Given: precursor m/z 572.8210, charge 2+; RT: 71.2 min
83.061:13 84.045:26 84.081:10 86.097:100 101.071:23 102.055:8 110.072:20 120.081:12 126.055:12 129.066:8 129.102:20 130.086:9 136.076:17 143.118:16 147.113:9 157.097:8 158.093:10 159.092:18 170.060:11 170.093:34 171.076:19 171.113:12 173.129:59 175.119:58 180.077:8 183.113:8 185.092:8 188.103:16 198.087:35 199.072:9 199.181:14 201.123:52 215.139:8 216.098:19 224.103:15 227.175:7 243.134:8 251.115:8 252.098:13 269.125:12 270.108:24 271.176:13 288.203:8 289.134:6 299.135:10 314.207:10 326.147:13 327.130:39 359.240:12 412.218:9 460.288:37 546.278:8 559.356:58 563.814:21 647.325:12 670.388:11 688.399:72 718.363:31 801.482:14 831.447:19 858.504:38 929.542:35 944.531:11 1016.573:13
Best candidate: QSAGLEVTAIR (prob. 99%)
Calculated mass: 1143.6248 Da; Mass error: +2.3 ppm; Explained intensity: 69%; Protein: Small ribosomal subunit protein uS11 (rpsK, P66356); Species: Staphylococcus aureus; Cleavage: one end was not made by the enzyme; Order not shown by the fragments: none
What each peak is: 86.097 (imm L/I); 688.399 (y6); 173.129 (internal VT-CO); 175.119 (y1); 559.356 (y5); 201.123 (internal VT); 327.130 (b4-NH3); 858.504 (y8); 460.288 (y4); 929.542 (y9); 198.087 (b2-H2O); 84.045 (imm E-H2O); 270.108 (b3-NH3); 101.071 (a1); 563.814 (precursor-H2O 2+); 216.098 (b2); 188.103 (a2); 143.118 (internal GL-CO); 801.482 (y7); 1016.573 (y10); 271.176 (y2-NH3); 326.147 (b4-H2O); 359.240 (y3); 171.113 (internal GL); 269.125 (b3-H2O); 670.388 (y6-H2O); 158.093 (y1-NH3); 199.072 (b2-NH3); 288.203 (y2); 215.139 (internal LE-CO); 183.113 (internal VT-H2O); 129.066 (internal AG); 243.134 (internal LE); 102.055 (imm E)

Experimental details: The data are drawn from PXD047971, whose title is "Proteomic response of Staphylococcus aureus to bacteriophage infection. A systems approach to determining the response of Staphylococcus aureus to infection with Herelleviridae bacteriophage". The analysed material came from Staphylococcus aureus. Digestion protease: trypsin. MS used: Q Exactive HF.